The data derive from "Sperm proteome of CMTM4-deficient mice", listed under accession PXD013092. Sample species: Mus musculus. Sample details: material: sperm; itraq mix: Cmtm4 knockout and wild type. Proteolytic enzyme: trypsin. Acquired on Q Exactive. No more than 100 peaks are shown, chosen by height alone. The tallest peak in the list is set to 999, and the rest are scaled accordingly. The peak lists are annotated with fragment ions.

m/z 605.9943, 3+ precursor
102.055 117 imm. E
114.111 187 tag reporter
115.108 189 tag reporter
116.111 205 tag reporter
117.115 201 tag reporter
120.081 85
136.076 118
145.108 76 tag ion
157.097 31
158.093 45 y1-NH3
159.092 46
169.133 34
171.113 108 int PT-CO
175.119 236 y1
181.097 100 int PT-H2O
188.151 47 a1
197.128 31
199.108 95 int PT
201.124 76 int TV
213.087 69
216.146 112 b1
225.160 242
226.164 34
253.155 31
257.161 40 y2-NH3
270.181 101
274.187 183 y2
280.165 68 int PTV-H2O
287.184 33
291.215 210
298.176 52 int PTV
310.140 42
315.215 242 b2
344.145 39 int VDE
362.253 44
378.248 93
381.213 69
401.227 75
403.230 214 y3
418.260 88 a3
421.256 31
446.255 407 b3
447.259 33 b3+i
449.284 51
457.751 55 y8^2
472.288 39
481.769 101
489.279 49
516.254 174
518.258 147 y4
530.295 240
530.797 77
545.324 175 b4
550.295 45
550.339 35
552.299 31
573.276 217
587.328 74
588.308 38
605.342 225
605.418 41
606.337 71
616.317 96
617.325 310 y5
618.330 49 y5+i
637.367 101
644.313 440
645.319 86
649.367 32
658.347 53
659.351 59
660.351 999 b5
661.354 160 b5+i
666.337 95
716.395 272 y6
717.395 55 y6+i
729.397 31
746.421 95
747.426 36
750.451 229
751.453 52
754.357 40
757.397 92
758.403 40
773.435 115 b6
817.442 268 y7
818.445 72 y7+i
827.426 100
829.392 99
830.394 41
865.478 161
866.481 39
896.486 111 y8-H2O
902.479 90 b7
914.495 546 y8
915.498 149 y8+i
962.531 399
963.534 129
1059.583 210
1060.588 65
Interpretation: [iTRAQ4plex]-AVMVDLEPTVVDEVR (very strong, 99%)
Modified residues: an iTRAQ 4-plex tag on the N-terminus; Formula: C76[13C]3H134N19[15N]O26S; Precursor error: +2.2 ppm; Bonds covered: 14 of 14; Protein match: Tubulin alpha-8 chain (Tuba8, Q9JJZ2); Location: 65-79; Taxon: Mus musculus; Observed mass: 1814.961 Da